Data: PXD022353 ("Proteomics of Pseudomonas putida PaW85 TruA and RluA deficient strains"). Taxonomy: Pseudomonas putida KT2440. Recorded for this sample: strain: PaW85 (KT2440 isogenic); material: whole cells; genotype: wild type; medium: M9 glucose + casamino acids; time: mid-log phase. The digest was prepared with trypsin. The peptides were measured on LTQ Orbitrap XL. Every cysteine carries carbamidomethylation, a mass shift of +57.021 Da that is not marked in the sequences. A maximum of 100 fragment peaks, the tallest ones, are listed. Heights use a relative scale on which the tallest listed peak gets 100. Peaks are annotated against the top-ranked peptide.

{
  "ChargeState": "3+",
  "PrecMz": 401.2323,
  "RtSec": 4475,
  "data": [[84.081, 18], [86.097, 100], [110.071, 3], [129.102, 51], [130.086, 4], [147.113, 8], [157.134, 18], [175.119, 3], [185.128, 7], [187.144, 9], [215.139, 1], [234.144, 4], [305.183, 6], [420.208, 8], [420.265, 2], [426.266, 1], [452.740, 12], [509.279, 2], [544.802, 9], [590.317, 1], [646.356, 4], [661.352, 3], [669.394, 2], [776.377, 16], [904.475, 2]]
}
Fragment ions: 84.08: immonium K-NH3, 86.10: immonium L/I, 129.10: y1-H2O, 130.09: y1-NH3, 147.11: y1, 157.13: a2, 185.13: b2, 234.14: y2, 305.18: y3, 420.21: y4, 452.74: y9^2, 509.28: y10^2, 544.80: y11^2, 590.32: y6, 661.35: y7, 669.39: b7, 776.38: y8, 904.48: y9
Ranked matches:
  IALKDAGIDASK, 99%
Matched intensity: 92%
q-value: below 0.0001
Organism: Pseudomonas putida
Observed mass: 1200.675 Da